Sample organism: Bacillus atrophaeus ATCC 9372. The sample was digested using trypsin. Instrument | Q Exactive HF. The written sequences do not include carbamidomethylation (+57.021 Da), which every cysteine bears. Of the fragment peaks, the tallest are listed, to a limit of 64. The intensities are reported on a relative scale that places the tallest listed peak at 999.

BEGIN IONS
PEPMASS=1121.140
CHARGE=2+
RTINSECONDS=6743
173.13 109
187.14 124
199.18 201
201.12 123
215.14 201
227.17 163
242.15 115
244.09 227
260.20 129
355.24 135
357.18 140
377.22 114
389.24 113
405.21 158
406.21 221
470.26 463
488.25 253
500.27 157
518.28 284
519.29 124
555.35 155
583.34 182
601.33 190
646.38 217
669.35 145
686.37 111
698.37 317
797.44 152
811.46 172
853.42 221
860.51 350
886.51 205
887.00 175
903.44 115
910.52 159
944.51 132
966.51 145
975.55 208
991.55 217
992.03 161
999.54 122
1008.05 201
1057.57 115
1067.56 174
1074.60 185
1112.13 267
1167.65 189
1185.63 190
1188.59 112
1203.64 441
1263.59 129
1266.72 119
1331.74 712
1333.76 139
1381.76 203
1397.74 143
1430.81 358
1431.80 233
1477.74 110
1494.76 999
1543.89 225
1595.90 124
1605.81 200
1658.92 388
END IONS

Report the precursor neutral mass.
The neutral mass is 2240.265 Da, from (m/z − 1.00728) × 2.

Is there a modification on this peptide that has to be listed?
Modifications to report: none.

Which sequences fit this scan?
1. LLQDIDLVKEVDTLKEELK | 0.90

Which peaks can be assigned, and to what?
199.18 = a2; 227.17 = b2; 242.15 = internal-LQ; 244.09 = internal-QD; 260.20 = y2; 355.24 = b3; 357.18 = internal-LQD; 389.24 = y3; 470.26 = b4; 500.27 = y4-H2O; 518.28 = y4; 555.35 = a5; 583.34 = b5; 646.38 = y5; 698.37 = b6; 811.46 = b7; 860.51 = y7; 886.51 = y15++; 910.52 = b8; 975.55 = y8; 991.55 = b17++; 999.54 = y17-NH3++; 1008.05 = y17++; 1057.57 = y9-NH3; 1074.60 = y9; 1112.13 = p-H2O++; 1167.65 = b10; 1185.63 = y10-H2O; 1203.64 = y10; 1266.72 = b11; 1331.74 = y11; 1381.76 = b12; 1430.81 = y12; 1543.89 = y13; 1595.90 = b14; 1658.92 = y14
Probable second peptide in the scan: TIFSGIQPSGSVTLGNYIGAMK, 2+, precursor 1121.08. Ions: 215.14 = b2; 406.21 = y4; 519.29 = y5; 853.42 = y8; 966.51 = y9; 1067.56 = y10; 1494.76 = y15